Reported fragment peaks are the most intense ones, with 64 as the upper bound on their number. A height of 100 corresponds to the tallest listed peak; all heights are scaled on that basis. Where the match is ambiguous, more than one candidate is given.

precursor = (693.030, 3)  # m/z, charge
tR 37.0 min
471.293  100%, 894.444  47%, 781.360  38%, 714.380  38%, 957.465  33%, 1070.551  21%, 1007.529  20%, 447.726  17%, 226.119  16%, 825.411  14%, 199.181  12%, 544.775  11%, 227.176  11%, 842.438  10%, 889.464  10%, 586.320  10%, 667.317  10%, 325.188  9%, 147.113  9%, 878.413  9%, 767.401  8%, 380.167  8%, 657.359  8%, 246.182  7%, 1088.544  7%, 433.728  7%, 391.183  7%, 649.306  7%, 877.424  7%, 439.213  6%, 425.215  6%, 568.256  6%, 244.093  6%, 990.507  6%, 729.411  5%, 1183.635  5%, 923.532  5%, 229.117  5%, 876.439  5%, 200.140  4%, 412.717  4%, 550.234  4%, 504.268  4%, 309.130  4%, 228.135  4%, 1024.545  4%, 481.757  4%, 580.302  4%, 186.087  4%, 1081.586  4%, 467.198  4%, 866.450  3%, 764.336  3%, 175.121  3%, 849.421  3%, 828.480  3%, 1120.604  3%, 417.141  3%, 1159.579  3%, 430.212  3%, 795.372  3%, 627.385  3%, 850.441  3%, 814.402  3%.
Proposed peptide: GNHASTVNLLLDQGADPQVK (very high)
Calculated mass: 2076.0600 Da | Backbone bonds with an ion: 15 of 19 | Residues the ladder does not order: G1-H3, T6-V7, P17-Q18
Marked peaks:
y1 147.11
int QG 186.09
int LL-CO 199.18
int NL-CO 200.14
int PQ 226.12
int LL 227.18
int NL 228.14
int LD 229.12
int DQ 244.09
y2 246.18
b3 309.13
int PQV 325.19
b4 380.17
b8^2 391.18
y8-H2O^2 412.72
b9-NH3^2 439.21
b9^2 447.73
b5 467.20
y4 471.29
b10^2 504.27
b6-H2O 550.23
y5 586.32
b7-H2O 649.31
y6 657.36
b7 667.32
y7 714.38
b8-NH3 764.34
b8 781.36
y8-NH3 825.41
y8 842.44
a9 866.45
b9-H2O 876.44
b9-NH3 877.42
b9 894.44
y9 957.47
b10-NH3 990.51
b10 1007.53
y10 1070.55
b11 1120.60
y11 1183.64

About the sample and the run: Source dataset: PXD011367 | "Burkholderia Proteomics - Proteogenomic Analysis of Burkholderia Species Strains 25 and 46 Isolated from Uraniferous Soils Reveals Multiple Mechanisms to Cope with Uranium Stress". Organism(s): Burkholderia sp. H5.7(2011). Proteins were digested with trypsin. The instrument was Q Exactive.